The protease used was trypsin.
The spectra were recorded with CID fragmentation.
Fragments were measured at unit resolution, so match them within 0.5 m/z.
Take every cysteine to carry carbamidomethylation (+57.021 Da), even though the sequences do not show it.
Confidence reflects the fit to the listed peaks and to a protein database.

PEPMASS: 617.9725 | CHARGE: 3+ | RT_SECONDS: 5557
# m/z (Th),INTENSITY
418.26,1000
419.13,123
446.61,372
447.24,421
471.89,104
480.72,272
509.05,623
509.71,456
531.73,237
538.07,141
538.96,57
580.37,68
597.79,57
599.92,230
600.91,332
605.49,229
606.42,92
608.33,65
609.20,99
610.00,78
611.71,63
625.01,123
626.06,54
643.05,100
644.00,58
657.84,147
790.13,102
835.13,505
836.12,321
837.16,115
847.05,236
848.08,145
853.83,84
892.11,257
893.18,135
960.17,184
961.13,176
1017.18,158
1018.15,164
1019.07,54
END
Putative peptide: N[Deamidated]GVEEIFGLGPLSDFEK
Probability: 80%
Observed mass: 1850.896 Da
Fragment ions: y7++ 418.26, y8++ 446.61, b9++ 480.72, b10++ 509.05, y10++ 531.73, y4 538.07, y4 iso1 538.96, precursor-H2O+++ 611.71, y5 625.01, b6 643.05, b13++ 657.84, b7 790.13, y7 835.13, y7 iso1 836.12, b8 847.05, b8 iso1 848.08, y8 892.11, y8 iso1 893.18, b9 960.17, b10 1017.18